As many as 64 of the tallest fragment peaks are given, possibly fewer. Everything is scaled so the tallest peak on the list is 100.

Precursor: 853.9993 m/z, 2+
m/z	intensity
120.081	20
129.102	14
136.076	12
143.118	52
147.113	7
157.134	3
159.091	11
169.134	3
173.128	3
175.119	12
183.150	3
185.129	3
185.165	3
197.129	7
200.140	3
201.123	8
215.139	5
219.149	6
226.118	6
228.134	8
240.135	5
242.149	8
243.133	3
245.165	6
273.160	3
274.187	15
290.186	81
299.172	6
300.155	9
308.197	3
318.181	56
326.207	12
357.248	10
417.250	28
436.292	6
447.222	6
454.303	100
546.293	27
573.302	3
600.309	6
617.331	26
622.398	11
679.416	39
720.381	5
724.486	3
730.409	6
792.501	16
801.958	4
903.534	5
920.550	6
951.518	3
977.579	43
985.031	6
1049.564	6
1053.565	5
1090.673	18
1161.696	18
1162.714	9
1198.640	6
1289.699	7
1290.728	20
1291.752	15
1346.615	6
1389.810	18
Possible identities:
#1 [Carbamidomethyl]-LFVEALGQIGPAPPLK, probability 65%
Precursor neutral mass: 1705.984 Da
Annotated peaks:
- 147.113: y_1
- 357.248: y_3
- 454.303: y_4
- 622.398: y_6
- 679.416: y_7
- 792.501: y_8
- 920.550: y_9
- 977.579: y_10
- 1090.673: y_11
- 1161.696: y_12
- 1290.728: y_13
- 1389.810: y_14
- 318.181: b_2
- 417.250: b_3
- 546.293: b_4
- 617.331: b_5
- 730.409: b_6
- 129.102: y_1-H2O
- 436.292: y_4-H2O
- 903.534: y_9-NH3
- 143.118: a_1
- 290.186: a_2
- 157.134: internal-AL-CO
- 185.129: internal-AL
- 226.118: internal-GPA
- 242.149: internal-QI
- 299.172: internal-LGQ
- 300.155: internal-VEA
- 308.197: internal-PPL
- 447.222: internal-FVEA
- 120.081: imm F

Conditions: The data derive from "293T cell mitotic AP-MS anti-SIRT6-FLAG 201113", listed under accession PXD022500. This one is from Homo sapiens. Recorded for this sample: strain: HEK293T; material: cells; treatment: paclitaxel (mitotic arrest); time: mitosis; medium: DMEM with 10% fetal bovine serum; extract: anti-FLAG immunoprecipitation, in-gel digest. The peptides result from digestion with trypsin. Instrument: Q Exactive HF (fragmentation by HCD).